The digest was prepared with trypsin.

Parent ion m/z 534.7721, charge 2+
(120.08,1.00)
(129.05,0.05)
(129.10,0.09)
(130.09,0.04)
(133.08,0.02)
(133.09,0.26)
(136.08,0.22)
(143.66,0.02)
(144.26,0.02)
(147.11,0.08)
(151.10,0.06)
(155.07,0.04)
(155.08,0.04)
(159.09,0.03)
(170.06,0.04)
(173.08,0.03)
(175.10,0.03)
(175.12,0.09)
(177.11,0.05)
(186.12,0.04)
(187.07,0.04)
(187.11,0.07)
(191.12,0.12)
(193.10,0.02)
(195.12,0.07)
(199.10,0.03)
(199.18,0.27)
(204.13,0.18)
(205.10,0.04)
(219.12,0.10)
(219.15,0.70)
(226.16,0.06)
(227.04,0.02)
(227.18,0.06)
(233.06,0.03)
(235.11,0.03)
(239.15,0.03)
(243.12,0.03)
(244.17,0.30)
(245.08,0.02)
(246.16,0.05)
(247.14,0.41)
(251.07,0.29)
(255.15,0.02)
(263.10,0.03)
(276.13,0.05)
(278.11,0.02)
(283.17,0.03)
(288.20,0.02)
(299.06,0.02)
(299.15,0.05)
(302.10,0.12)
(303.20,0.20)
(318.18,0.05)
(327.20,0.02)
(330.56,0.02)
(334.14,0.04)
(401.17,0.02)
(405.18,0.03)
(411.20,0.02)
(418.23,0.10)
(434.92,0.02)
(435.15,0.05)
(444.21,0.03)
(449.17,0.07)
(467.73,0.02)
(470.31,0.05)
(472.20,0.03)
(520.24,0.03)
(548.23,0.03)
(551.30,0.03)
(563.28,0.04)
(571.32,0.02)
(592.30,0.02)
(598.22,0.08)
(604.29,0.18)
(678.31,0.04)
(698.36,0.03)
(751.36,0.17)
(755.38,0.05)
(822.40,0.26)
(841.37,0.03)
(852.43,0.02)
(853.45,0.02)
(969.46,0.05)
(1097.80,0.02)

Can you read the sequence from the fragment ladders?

Precursor at m/z 534.7721 and 2+, hence neutral mass 1067.530 Da.

From the C-terminus, the y series, with water plus one proton (19.018) as its origin:
y1 147.11: +128.09 = K
y2 204.13: +57.02 = G
y3 303.20: +99.07 = V
y4 418.23: +115.03 = D
y? 604.29: +186.06 = a gap that fits W, or A + D, or E + G (order open)
y? 751.36: +147.07 = F
y? 822.40: +71.04 = A
y? 969.46: +147.06 = F
From the final y ion to the full peptide (MH+): 99.08 = V

Stepping through the b ions from the N-terminus, beginning from a proton (1.007):
b2 247.14: +246.13 = a gap that fits F + V (order open)
b3 318.18: +71.04 = A

So far the sequence reads VFAF[gap 186.06]DVGK, with masses in place of the unread parts.

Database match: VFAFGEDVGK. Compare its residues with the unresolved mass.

- GE: calculated 186.064, observed 186.06
Peptide mass: 1067.529 Da (calculated).

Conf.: secure, 99%
Peak identities: imm F at 120.08 | y1-H2O at 129.10 | y1-NH3 at 130.09 | y1 at 147.11 | y2-H2O at 186.12 | int. GE at 187.07 | y2-NH3 at 187.11 | y2 at 204.13 | int. FG at 205.10 | a2 at 219.15 | int. ED at 245.08 | b2 at 247.14 | int. AFG at 276.13 | int. GED at 302.10 | y3 at 303.20 | b3 at 318.18 | int. FGE at 334.14 | int. GEDV at 401.17 | int. AFGE at 405.18 | y4 at 418.23 | int. FGED at 449.17 | y6 at 604.29 | y7 at 751.36 | y8 at 822.40 | y9 at 969.46